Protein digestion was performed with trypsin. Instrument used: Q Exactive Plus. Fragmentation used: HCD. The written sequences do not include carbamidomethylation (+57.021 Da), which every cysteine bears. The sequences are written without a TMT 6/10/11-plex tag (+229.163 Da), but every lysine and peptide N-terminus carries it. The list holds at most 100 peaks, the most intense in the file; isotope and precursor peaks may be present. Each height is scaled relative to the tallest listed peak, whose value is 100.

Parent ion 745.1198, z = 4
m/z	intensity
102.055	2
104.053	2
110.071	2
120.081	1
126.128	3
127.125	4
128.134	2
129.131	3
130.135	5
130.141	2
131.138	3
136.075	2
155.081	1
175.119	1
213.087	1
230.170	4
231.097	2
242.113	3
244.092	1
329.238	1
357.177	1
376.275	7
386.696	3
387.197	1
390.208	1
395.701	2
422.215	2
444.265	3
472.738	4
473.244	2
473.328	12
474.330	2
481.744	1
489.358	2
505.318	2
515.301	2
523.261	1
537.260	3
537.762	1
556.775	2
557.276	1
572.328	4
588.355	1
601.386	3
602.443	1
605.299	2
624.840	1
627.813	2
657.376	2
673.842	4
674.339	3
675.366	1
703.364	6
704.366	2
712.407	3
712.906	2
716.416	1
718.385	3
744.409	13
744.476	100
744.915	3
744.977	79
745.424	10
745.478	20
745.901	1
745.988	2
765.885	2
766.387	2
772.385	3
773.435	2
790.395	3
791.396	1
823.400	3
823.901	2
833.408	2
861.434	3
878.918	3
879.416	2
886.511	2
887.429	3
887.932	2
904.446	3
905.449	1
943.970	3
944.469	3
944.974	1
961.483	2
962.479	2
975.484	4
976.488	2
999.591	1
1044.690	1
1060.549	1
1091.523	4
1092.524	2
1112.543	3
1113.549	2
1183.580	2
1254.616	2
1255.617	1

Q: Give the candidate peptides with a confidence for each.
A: GIDGMSATEIQDYLAAHAADLNTSAGR (firm)

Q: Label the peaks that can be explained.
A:
y1: 175.119
y4: 390.208
y6: 605.299
y7: 718.385
y8: 833.408
y9: 904.446
y10: 975.484
y11: 1112.543
y11²⁺: 556.775
y12: 1183.580
y13: 1254.616
y13²⁺: 627.813
y15²⁺: 765.885
y16²⁺: 823.400
y17²⁺: 887.429
y18²⁺: 943.970
b3: 515.301
b4: 572.328
b5: 703.364
b6: 790.395
b7: 861.434
b9: 1091.523
y17-NH3²⁺: 878.918
b6-H2O: 772.385
a5: 675.366
int(TE-H2O): 213.087
int(TE): 231.097
int(QD): 244.092
int(IQD): 357.177
immonium E: 102.055
immonium M: 104.053
immonium H: 110.071
immonium Y: 136.075
whole tag: 230.170
reporter: 126.128
reporter: 127.125
reporter: 128.134
reporter: 129.131
reporter: 130.135
reporter: 130.141
reporter: 131.138
y11²⁺ M+1: 557.276
b5 M+1: 704.366
y15²⁺ M+1: 766.387
b6 M+1: 791.396
y16²⁺ M+1: 823.901
y17-NH3²⁺ M+1: 879.416
y17²⁺ M+1: 887.932
y9 M+1: 905.449
y18²⁺ M+1: 944.469
y18²⁺ M+2: 944.974
y10 M+1: 976.488
b9 M+1: 1092.524
y11 M+1: 1113.549
y13 M+1: 1255.617
Looks chimeric with: VDSEIILLK, 2+, precursor 744.48. Ions: y1 376.275, b2 444.265, y2 489.358, y3 602.443, b6 886.511, b7 999.591, y7 1044.690